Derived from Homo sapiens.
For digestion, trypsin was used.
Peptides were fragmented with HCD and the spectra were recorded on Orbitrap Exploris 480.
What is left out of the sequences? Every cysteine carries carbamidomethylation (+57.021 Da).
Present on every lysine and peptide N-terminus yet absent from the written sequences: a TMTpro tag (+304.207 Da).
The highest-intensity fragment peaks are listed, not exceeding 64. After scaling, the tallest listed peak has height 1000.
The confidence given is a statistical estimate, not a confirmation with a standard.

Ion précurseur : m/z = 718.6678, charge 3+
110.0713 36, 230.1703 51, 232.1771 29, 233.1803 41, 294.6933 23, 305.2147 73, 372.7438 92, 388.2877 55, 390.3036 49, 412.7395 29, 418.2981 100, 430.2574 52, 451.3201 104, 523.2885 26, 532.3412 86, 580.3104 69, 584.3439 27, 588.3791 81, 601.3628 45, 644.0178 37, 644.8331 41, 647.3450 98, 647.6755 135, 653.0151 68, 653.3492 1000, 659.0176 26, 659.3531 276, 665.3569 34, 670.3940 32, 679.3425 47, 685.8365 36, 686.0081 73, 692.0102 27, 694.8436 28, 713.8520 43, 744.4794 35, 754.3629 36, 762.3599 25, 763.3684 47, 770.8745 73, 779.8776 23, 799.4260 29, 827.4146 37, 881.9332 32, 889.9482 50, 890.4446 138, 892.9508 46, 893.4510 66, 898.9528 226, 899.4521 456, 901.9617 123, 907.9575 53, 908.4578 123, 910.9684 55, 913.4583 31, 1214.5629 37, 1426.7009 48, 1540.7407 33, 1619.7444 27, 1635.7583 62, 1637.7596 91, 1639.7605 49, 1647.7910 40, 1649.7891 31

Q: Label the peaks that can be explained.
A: {"y1": 451.3201, "y2": 588.3791, "y2++": 294.6933, "y3": 744.4794, "y3++": 372.7438, "y4++": 430.2574, "y6++": 523.2885, "y7++": 580.3104, "y8++": 644.8331, "b1": 418.2981, "b2": 532.3412, "y9-H3PO4++": 679.3425, "b3-H3PO4": 601.3628, "a1": 390.3036, "precursor-H3PO4+++": 686.0081, "Imm-H": 110.0713, "tag ion": 305.2147}

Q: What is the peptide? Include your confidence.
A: LNS(+79.97)S(+79.97)ENGEDRHK
ID confidence: secure

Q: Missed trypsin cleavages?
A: 1; cleavage was missed after R10.

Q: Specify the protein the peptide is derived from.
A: Arginine/serine-rich coiled-coil protein 2 (RSRC2, Q7L4I2), residues 102 to 113.

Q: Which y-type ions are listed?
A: y1, y2, y3, y4, y6, y7 and y8.

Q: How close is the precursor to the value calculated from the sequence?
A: Calculation gives m/z 718.6673, hence an error of +0.7 ppm.